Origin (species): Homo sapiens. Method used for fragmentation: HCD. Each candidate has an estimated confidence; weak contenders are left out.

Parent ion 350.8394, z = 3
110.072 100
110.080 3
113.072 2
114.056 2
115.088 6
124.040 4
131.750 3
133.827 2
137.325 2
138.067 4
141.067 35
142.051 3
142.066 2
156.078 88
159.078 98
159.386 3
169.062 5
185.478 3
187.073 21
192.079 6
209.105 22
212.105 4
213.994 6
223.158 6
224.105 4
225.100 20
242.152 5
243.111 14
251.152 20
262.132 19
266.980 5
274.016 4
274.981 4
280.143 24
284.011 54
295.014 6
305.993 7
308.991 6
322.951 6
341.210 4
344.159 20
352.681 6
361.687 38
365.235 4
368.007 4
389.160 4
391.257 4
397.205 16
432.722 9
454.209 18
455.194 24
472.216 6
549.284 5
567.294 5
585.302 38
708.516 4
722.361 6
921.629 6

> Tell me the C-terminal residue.
H = histidine.

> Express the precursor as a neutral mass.
The calculation (m/z − 1.00728) × 3 returns 1049.496 Da.

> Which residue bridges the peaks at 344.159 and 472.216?
It works out to 128.057, which fits glutamine (Q) (residue mass 128.059).

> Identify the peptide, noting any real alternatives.
DAAAHLQTSH
How sure: 99%
Could also be: -

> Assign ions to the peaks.
imm. H at 110.072, y1-H2O+ at 138.067, y1+ at 156.078, a2+ at 159.078, b2-H2O+ at 169.062, b2+ at 187.073, AH internal at 209.105, HL-CO internal at 223.158, y2-H2O+ at 225.100, LQ internal at 242.152, y2+ at 243.111, HL internal at 251.152, AAH internal at 280.143, y3+ at 344.159, y6-H2O++ at 352.681, y6++ at 361.687, y7++ at 397.205, y8++ at 432.722, y4-H2O+ at 454.209, y4-NH3+ at 455.194, y4+ at 472.216, y5-H2O+ at 567.294, y5+ at 585.302, y6+ at 722.361

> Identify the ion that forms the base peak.
That peak, m/z 110.072, is imm. H: the immonium ion of histidine.